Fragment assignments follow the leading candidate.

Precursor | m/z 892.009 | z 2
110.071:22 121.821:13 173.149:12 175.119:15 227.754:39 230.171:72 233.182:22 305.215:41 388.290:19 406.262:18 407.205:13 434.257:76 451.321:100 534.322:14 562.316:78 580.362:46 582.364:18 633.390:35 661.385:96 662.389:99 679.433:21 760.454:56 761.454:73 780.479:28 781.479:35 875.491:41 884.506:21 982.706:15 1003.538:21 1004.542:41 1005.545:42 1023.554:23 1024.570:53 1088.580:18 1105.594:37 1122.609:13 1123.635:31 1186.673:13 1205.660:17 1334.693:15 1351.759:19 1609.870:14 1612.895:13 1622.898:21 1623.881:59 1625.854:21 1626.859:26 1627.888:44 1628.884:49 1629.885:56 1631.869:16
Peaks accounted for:
451.321,y1+
580.362,y2+
679.433,y3+
780.479,y4+
434.257,b1+
562.316,b2+
661.385,b3+
760.454,b4+
1003.538,b6+
406.262,a1+
534.322,a2+
633.390,a3+
305.215,intact tag
Candidate: (tmtpro)-EQVVNETVEK(tmtpro) (confidence 0.99)
Modified residues: a TMTpro tag on the N-terminus and a TMTpro tag on K10
Share of listed intensity explained: 35%
Protein's organism: Homo sapiens

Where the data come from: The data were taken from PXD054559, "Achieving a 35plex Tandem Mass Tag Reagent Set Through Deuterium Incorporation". The biological source of the sample is Homo sapiens. The sample: material: cells. Digestion of the proteins employed trypsin. Fragmentation | HCD.